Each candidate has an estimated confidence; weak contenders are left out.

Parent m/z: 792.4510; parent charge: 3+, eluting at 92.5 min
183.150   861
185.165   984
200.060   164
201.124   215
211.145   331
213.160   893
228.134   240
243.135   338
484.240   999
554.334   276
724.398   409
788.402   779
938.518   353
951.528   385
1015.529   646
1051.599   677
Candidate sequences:
1. VILEPLTGDLPIVGAVSM(ox)FFIK | 90%
PTMs: oxidation on M18 | Calculated mass: 2374.3222 Da | Explained intensity: 96% | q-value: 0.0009 | Protein match: Extended synaptotagmin-1 (Esyt1, Q3U7R1) | Position in protein: 235-256 | Organism: Mus musculus | Precursor neutral mass: 2374.331 Da | Order taken from the database: V1-I2, L3-D9, P11-V13, G14-V16, S17-M18, F19-K22
Assignments:
183.150   861 PL-CO internal
185.165   984 a2
200.060   164 ?
201.124   215 ?
211.145   331 PL internal
213.160   893 b2
228.134   240 VGA internal
243.135   338 LE internal
484.240   999 PLTGD internal
554.334   276 y4
724.398   409 y6-CH4SO
788.402   779 y6
938.518   353 b9
951.528   385 y9-CH4SO
1015.529   646 y9
1051.599   677 b10

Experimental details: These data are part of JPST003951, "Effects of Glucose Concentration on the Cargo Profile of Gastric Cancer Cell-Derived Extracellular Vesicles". The analysed material came from Mus musculus. Protein cleavage by trypsin. What were the spectra measured on? Q Exactive.